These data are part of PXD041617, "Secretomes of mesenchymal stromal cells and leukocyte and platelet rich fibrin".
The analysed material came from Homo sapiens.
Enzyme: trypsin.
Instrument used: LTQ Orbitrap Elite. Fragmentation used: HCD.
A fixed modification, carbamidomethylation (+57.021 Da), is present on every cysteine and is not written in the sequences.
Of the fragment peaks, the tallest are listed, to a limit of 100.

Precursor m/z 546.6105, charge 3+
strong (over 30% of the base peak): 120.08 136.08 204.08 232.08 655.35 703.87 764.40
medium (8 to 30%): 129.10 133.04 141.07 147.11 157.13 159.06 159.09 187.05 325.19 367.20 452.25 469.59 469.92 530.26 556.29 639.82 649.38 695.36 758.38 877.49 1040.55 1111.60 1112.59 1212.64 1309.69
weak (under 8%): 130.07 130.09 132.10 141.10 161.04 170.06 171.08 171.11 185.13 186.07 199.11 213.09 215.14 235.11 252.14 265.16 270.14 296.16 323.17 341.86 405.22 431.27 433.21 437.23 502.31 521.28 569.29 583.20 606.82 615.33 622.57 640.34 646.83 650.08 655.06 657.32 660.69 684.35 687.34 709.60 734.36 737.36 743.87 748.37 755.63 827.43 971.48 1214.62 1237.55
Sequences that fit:
#1 CAPPTAYIDFARQK | high
Modifications: only the fixed ones
Elemental formula: C73H112N20O21S
Explained intensity: 70%
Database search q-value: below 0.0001
Species: Homo sapiens
Measured neutral mass: 1636.810 Da
Assigned peaks: 204.08 -> a2+, 703.87 -> y12++, 655.35 -> y11++, 764.40 -> y6+, 120.08 -> Imm-F, 136.08 -> Imm-Y, 232.08 -> b2+, 649.38 -> y5+, 129.10 -> y1-H2O+, 133.04 -> a1+, 877.49 -> y7+, 469.92 -> y12+++ M+1, 469.59 -> y12+++, 1212.64 -> y10+, 530.26 -> int. PPTAY, 367.20 -> int. APPT, 1309.69 -> y11+, 1111.60 -> y9+, 1040.55 -> y8+, 325.19 -> y5++, 695.36 -> y12-NH3++, 556.29 -> y9++, 147.11 -> y1+, 606.82 -> y10++, 502.31 -> y4+, 171.11 -> int. PT-CO, 130.09 -> y1-NH3+, 296.16 -> int. PPT, 737.36 -> b13-H2O++, 252.14 -> int. PTA-H2O, 199.11 -> int. PT, 437.23 -> y11+++, 646.83 -> y11-NH3++, 270.14 -> int. PTA, 431.27 -> y3+, 235.11 -> int. AY, 433.21 -> int. PTAY